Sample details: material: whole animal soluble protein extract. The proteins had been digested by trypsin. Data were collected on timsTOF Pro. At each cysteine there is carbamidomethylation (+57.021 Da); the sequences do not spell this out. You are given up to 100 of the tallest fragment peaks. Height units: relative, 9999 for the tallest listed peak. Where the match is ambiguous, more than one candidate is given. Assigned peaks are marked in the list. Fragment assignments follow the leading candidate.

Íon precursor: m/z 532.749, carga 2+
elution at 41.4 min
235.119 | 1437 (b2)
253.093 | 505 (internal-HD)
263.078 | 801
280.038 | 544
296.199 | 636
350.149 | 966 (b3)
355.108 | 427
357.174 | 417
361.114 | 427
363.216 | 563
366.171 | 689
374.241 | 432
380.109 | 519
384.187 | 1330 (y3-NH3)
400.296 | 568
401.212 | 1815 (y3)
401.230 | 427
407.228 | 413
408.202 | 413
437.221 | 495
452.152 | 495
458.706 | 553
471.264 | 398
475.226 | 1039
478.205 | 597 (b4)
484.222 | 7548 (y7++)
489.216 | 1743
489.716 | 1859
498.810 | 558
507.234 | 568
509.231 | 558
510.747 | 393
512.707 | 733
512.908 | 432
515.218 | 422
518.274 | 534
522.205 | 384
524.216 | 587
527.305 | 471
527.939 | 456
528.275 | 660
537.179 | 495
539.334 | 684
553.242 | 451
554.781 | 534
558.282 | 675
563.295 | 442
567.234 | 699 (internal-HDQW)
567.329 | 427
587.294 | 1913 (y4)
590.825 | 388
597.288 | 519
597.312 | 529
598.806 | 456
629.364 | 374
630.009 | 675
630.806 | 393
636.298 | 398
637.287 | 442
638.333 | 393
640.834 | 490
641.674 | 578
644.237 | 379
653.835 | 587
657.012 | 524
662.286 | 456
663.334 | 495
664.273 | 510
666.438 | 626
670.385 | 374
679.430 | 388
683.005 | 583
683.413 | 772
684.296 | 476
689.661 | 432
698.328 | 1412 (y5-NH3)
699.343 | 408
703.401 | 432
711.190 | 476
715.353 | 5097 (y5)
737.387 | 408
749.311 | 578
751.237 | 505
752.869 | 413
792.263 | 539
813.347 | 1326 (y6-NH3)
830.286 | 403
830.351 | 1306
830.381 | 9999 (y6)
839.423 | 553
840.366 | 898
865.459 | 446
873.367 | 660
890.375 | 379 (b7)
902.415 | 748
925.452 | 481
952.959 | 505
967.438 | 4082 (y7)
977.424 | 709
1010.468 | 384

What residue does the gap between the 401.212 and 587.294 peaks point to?
The residue mass of tryptophan (W) is 186.079, which matches the gap of 186.082.

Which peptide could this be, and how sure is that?
PHDQWPER, 0.99

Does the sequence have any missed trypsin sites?
No.

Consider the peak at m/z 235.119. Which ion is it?
The peak at m/z 235.119 is b2: the first 2 residues (PH), charge 1+.

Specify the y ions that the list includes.
y3, y4, y5, y6 and y7.